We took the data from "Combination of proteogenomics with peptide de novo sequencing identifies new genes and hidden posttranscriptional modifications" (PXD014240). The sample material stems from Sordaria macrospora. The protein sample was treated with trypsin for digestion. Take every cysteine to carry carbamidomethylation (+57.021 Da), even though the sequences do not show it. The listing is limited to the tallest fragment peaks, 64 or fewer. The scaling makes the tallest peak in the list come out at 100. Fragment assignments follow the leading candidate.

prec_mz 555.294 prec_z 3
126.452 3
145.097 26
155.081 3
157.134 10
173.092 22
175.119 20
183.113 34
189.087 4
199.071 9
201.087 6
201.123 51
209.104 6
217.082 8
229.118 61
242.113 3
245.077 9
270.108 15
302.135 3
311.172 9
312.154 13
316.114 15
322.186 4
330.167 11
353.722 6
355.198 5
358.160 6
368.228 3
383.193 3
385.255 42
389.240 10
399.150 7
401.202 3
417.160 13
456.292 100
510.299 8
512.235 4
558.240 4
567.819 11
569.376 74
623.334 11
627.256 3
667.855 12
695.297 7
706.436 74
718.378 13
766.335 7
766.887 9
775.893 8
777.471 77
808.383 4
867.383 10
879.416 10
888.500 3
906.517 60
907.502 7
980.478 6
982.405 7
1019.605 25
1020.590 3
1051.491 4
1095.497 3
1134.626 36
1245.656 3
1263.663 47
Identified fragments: 145.10 -> TA-CO internal, 155.08 -> TA-H2O internal, 173.09 -> TA internal, 175.12 -> y1, 189.09 -> DT-CO internal, 199.07 -> DT-H2O internal, 201.09 -> AE internal, 201.12 -> a2, 209.10 -> AH internal, 217.08 -> DT internal, 229.12 -> b2, 245.08 -> ED internal, 302.14 -> TAE internal, 312.15 -> b3-H2O, 316.11 -> AED internal, 322.19 -> AHI internal, 330.17 -> b3, 353.72 -> y6++, 358.16 -> EDL internal, 368.23 -> y3-NH3, 383.19 -> b4-H2O, 385.26 -> y3, 389.24 -> y7++, 401.20 -> b4, 417.16 -> DTAE internal, 456.29 -> y4, 510.30 -> y9++, 512.24 -> b5-H2O, 567.82 -> y10++, 569.38 -> y5, 623.33 -> y11-H2O++, 627.26 -> b6-H2O, 667.86 -> y12++, 706.44 -> y6, 718.38 -> y13++, 766.89 -> y14-H2O++, 775.89 -> y14++, 777.47 -> y7, 888.50 -> y8-H2O, 906.52 -> y8, 1019.61 -> y9, 1095.50 -> b10, 1134.63 -> y10, 1245.66 -> y11-H2O, 1263.66 -> y11
Candidate: LDTAEDLEAHIAPLR
Match confidence: 99%
Modifications: none; Calculated monoisotopic mass: 1662.8577 Da; Explained intensity: 86%; Bond coverage: 13 of 14; Stretches of unproven order: P13-L14